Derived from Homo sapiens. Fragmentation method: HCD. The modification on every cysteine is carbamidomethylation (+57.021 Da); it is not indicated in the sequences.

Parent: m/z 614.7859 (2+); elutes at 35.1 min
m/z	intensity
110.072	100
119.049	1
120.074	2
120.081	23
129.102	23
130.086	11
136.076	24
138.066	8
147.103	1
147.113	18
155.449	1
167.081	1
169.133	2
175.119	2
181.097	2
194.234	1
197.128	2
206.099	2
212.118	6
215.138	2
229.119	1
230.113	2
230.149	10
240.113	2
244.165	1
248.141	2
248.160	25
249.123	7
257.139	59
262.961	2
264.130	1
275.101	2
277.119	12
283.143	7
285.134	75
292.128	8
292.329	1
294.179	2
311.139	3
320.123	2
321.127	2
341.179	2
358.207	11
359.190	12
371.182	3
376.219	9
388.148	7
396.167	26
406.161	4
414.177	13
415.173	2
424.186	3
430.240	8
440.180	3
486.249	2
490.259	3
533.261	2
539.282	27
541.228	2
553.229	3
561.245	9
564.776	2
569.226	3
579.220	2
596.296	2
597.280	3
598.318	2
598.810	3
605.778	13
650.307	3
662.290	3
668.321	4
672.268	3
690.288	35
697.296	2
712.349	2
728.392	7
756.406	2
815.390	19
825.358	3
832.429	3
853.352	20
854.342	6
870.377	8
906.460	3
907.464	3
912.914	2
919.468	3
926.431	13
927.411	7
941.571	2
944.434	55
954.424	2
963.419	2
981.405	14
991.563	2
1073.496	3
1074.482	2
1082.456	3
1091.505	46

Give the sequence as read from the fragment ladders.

The neutral mass is 1227.557 Da for the 2+ precursor at m/z 614.7859.

Reading the y ions from the C-terminus, with water plus a proton (19.018) as the start:
y1 147.113: +128.095 = K
y2 248.160: +101.047 = T
y3 376.219: +128.059 = Q
y4 539.282: +163.063 = Y
y5 668.321: +129.039 = E
y6 815.390: +147.069 = F
y7 944.434: +129.044 = E
y8 1091.505: +147.071 = F
The last y ion falls 137.06 short of MH+, which corresponds to H

From a start of one proton (1.007), the b ions read from the N-terminal end:
b2 285.134: +284.127 = a gap consistent with F + H
b3 414.177: +129.043 = E
b4 561.245: +147.068 = F
b5 690.288: +129.043 = E
b6 853.352: +163.064 = Y
b7 981.405: +128.053 = Q
b8 1082.456: +101.051 = T
Remaining mass between the last b ion and MH+ - H2O: 128.10 = K

Matched to HFEFEYQTK, 1227.556 Da calc.

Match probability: 0.99
Peak assignments: immonium H = 110.072 | b2 = 285.134 | a2 = 257.139 | y7 = 944.434 | y8 = 1091.505 | b5 = 690.288 | y4 = 539.282 | b3-H2O = 396.167 | y2 = 248.160 | immonium Y = 136.076 | y1-H2O = 129.102 | immonium F = 120.081 | b6 = 853.352 | y6 = 815.390 | y1 = 147.113 | b7 = 981.405 | b3 = 414.177 | parent-H2O²⁺ = 605.778 | y7-H2O = 926.431 | y3-NH3 = 359.190 | internal-FE = 277.119 | y1-NH3 = 130.086 | y3-H2O = 358.207 | y2-H2O = 230.149 | b4 = 561.245 | y3 = 376.219 | internal-YQ = 292.128 | internal-FE-CO = 249.123 | y7-NH3 = 927.411 | internal-EFE-H2O = 388.148 | internal-EFE = 406.161 | y5 = 668.321 | a5 = 662.290 | internal-FEY = 440.180 | b8 = 1082.456 | a6 = 825.358 | internal-FEFE = 553.229 | internal-EFEY = 569.226 | internal-FEF = 424.186 | y8-H2O = 1073.496 | y8-NH3 = 1074.482 | internal-QT = 230.113